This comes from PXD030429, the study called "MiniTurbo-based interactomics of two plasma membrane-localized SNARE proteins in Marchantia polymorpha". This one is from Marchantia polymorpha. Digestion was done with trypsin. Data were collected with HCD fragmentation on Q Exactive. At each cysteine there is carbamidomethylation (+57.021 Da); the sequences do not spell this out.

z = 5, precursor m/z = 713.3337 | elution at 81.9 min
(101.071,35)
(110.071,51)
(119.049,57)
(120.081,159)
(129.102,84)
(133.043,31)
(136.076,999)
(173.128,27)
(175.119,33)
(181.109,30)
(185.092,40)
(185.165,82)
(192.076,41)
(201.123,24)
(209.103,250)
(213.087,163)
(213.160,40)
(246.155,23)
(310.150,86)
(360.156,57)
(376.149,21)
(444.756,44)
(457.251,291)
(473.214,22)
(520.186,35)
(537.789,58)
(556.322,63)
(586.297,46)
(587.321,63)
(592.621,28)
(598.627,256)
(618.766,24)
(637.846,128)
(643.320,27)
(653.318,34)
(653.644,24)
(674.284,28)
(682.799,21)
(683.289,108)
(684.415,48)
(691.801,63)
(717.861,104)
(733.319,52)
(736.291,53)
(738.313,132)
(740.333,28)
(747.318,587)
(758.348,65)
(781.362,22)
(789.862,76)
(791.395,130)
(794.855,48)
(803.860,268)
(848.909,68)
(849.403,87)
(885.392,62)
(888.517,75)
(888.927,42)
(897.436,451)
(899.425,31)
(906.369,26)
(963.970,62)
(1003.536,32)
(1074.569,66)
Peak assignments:
immonium Q	101.07
immonium H	110.07
immonium F	120.08
immonium C(cam)	133.04
immonium Y	136.08
int. TV-CO	173.13
y1	175.12
a2	181.11
int. DP-CO	185.09
int. TV	201.12
b2	209.10
int. DP	213.09
y2	246.16
b3	310.15
int. PDF	360.16
int. YPD	376.15
y8++	444.76
y4	457.25
b4	473.21
int. PDFC	520.19
y10++	537.79
y5	556.32
b5	586.30
y11++	587.32
y16+++	598.63
b11++	618.77
y12++	637.85
b6	643.32
b12-H2O++	674.28
b12++	683.29
y6	684.42
y13++	717.86
int. PDHEEQ	736.29
b13-H2O++	738.31
b7-H2O	740.33
b13++	747.32
b7	758.35
y14++	791.40
b14-H2O++	794.86
b14++	803.86
y15++	848.91
b15++	885.39
y16-NH3++	888.93
y16++	897.44
y9	1003.54
y10	1074.57
Best candidate: AHTYLGDPDHEEQIYPDFCTVADGFKVPNAR [firm]
Formula: C158H228N42O51S | Precursor mass error: +1.7 ppm | Matched intensity: 86% | Cleavages seen: 24 of 30 | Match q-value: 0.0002 | Neutral mass: 3561.632 Da | Order not fixed by the main ion series: A1-H2, P8-E11, G24-F25, P28-N29